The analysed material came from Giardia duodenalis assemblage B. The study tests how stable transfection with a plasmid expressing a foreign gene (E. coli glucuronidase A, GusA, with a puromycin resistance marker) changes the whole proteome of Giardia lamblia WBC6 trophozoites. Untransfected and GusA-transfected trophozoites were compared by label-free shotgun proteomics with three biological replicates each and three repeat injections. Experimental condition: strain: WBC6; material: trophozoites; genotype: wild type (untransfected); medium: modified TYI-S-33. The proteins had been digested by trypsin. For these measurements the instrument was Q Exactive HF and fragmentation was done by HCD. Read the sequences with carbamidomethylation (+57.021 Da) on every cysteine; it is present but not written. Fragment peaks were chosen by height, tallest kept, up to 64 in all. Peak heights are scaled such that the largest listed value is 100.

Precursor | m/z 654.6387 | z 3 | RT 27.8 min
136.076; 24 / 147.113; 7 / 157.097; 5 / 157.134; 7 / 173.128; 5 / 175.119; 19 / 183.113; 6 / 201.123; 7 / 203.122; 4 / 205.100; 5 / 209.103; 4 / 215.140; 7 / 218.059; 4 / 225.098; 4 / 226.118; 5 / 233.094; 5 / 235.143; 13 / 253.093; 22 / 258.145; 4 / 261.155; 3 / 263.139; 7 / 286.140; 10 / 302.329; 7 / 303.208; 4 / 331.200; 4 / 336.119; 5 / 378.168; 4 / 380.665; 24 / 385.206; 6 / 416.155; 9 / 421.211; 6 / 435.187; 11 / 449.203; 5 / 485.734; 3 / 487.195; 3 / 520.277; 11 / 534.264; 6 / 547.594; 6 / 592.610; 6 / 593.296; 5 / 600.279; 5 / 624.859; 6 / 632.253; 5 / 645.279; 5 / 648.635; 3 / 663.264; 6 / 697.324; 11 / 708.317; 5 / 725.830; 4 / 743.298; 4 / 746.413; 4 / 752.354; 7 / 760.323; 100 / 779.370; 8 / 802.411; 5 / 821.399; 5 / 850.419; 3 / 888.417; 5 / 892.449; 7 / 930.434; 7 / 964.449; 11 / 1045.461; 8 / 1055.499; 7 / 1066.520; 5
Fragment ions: y(1) +R at 175.119 | y(7) at 779.370 | y(9) +GQ at 964.449 | y(14)++ at 752.354 | y(15)+++ +H at 547.594 | y(17)+++ +SA at 600.279 | b(2)-H2O at 233.094 | b(14)-H2O++ at 725.830 | precursor-H2O+++ at 648.635 | imm Y at 136.076
Putative peptide: YSAHGITMHGQGEVFGDR (0.90)
PTMs: none
Chemical formula: C84H124N26O27S
Error: +4.7 ppm
Share of listed intensity explained: 17%
Observed mass: 1960.894 Da
Stretches of unproven order: S2-A3, G5-H9, G10-Q11, G12-D17